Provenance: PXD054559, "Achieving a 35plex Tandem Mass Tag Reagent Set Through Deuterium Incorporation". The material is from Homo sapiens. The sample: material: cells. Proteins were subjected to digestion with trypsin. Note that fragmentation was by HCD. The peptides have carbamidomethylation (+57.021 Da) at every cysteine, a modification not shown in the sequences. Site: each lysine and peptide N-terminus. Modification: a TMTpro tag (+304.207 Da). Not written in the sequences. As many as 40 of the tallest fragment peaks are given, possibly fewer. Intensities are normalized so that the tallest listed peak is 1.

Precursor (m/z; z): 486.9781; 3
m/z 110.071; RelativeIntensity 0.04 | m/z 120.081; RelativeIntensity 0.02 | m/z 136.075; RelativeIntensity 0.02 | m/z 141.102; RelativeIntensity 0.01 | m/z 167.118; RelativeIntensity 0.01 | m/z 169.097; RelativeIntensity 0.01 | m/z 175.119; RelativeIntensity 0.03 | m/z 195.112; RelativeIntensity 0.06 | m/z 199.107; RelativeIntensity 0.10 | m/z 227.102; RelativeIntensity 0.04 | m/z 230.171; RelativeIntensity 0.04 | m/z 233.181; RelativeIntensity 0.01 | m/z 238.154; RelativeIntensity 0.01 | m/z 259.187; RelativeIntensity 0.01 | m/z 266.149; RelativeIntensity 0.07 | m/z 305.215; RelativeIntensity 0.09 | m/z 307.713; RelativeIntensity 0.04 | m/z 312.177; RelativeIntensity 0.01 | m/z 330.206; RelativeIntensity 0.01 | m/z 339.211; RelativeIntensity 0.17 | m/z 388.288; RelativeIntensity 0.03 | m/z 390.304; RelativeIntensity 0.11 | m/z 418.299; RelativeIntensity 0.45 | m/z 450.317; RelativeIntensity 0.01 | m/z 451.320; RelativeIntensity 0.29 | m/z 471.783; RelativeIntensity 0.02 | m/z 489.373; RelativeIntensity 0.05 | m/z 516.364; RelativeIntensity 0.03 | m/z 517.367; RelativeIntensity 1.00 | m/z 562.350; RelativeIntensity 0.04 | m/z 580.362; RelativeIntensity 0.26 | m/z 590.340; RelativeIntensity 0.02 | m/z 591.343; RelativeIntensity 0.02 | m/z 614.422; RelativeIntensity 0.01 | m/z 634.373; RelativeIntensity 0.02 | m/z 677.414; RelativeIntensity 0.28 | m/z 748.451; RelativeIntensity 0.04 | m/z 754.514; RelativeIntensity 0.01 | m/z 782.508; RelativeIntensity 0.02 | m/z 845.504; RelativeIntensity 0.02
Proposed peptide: IVPPAPEK
Estimated confidence: 99%
Also possible: n/a
PTMs: only the fixed ones; Chemical formula: C56[13C]14H117N11[15N]4O17; Precursor mass error: +1.5 ppm; Share of listed intensity explained: 89%; Cleavages seen: 7 of 7; Protein: Sorting nexin-2 (SNX2, O60749); Species: Homo sapiens
Interpreted peaks:
141.10 int PA-CO
167.12 int PP-CO
169.10 int PA
195.11 int PP
199.11 int PE-CO
227.10 int PE
266.15 int PPA
305.22 intact tag
330.21 y3-H2O++
339.21 y3++
390.30 a1
418.30 b1
451.32 y1
471.78 y6++
489.37 a2
517.37 b2
562.35 y2-H2O
580.36 y2
614.42 b3
677.41 y3
748.45 y4
754.51 a5
782.51 b5
845.50 y5